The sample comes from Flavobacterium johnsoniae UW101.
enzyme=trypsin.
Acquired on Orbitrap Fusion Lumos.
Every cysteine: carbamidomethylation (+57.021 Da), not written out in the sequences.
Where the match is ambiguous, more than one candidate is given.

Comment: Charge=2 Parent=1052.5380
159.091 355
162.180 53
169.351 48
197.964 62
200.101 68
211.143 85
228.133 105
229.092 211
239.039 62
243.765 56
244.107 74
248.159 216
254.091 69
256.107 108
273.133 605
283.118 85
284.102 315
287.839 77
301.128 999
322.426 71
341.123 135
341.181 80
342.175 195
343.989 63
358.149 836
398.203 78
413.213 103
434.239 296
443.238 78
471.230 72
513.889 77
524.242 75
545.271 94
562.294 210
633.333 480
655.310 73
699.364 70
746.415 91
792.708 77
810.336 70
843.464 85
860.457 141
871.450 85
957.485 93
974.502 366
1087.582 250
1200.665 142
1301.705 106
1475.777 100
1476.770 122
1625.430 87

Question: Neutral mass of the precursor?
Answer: Taking the proton mass 1.00728 off the m/z and then multiplying by 2 gives 2103.061 Da.

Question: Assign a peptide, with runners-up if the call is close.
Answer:
1. NWGLGTSSTLINNIAQWTK | firm

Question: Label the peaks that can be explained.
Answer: b2 (301.13), b3 (358.15), a2 (273.13), y5 (633.33), y8 (974.50), immonium W (159.09), b2-NH3 (284.10), y3 (434.24), y9 (1087.58), y2 (248.16), int. NN (229.09), y4 (562.29), int. INN (342.18), y10 (1200.67), y7 (860.46), b3-NH3 (341.12), y13 iso1 (1476.77), y11 (1301.71), int. IN (228.13), int. NNIA (413.21), y13 (1475.78), y4-NH3 (545.27), y6 (746.42), b2-H2O (283.12), a4 (443.24), int. WG (244.11), b4 (471.23), int. AQ (200.10)

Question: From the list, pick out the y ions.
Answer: y2, y3, y4, y5, y6, y7, y8, y9, y10, y11 and y13.

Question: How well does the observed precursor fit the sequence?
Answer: The error is -6.4 ppm relative to the theoretical m/z of 1052.5447.

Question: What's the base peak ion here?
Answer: What appears at m/z 301.128 is b2, namely the first 2 residues (NW), charge 1+.

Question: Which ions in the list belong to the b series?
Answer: b2, b3 and b4.